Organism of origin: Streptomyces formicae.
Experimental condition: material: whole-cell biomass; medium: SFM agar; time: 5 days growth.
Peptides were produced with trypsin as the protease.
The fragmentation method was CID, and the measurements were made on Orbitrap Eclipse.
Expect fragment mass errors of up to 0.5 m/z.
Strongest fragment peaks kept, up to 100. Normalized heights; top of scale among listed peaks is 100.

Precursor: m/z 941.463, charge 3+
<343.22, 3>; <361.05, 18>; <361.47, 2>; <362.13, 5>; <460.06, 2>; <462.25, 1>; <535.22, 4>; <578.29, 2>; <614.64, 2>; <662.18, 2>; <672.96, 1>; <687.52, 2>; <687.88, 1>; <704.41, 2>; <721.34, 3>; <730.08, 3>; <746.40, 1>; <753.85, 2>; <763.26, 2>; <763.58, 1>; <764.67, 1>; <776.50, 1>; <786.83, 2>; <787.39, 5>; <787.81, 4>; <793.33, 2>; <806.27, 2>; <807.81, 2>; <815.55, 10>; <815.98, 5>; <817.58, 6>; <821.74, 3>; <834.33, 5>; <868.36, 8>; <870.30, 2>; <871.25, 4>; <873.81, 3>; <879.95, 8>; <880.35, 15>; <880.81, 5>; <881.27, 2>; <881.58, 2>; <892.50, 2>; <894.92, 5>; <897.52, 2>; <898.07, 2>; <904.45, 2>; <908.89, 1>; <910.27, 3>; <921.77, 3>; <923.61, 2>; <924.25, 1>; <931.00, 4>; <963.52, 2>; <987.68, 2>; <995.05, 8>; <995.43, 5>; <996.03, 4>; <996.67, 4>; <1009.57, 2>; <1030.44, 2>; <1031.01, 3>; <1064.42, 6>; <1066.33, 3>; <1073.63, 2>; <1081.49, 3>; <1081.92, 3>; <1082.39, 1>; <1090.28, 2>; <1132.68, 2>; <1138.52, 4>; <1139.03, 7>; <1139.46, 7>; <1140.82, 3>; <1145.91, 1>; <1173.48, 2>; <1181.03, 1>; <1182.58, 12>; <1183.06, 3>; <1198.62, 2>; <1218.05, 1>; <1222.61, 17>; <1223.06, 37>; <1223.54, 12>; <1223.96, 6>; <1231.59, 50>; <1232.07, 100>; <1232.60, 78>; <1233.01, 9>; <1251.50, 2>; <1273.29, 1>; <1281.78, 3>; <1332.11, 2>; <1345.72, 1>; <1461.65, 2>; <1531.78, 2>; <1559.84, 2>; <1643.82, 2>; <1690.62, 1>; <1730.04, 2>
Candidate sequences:
  [+304.2071]-QIQADRAEQDLWTEATDSVPTGS: confident, 99%
PTMs: a TMTpro tag on the N-terminus; Chemical formula: C113[13C]7H189N31[15N]2O45; Protein: Uncharacterized protein (KY5_4072, A0A291QBB0)
What each peak is: y4 at 361.05; y8 at 763.26; b11^2 at 786.83; y9 at 834.33; b12^2 at 880.35; b14^2 at 995.05; y11 at 1064.42; b17^2 at 1138.52; b18^2 at 1182.58; b8-H2O at 1198.62; b19-H2O^2 at 1222.61; b19^2 at 1232.07